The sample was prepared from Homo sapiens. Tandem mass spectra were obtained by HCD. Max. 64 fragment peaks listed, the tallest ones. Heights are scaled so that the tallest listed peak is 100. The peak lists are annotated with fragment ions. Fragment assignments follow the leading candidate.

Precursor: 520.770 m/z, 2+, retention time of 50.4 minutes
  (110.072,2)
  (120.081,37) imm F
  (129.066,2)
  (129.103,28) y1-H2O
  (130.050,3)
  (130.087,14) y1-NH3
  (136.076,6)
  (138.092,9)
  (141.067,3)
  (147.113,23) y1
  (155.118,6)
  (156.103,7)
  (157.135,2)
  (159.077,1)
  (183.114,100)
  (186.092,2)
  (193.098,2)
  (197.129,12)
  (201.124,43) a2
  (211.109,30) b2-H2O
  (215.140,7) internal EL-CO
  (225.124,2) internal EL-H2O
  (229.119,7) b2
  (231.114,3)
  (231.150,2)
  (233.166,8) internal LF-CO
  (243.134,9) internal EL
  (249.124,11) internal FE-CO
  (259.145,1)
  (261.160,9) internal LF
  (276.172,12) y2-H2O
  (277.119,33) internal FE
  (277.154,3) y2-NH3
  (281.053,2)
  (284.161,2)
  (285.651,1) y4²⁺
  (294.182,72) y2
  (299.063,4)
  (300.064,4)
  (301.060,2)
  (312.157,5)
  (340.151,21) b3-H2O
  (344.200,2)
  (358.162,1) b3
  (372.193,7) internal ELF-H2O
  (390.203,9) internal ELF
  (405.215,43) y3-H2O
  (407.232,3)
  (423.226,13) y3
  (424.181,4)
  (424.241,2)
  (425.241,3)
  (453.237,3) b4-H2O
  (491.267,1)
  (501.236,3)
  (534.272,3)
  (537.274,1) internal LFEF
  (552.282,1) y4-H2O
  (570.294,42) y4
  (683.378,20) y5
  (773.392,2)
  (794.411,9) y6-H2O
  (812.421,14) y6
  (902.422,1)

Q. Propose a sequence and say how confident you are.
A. EVELFEFK (very high)

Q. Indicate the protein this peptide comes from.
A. Peptidyl-prolyl cis-trans isomerase FKBP4 (FKBP4, Q02790), residues 131 to 138.

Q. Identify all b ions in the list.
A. b2 and b3.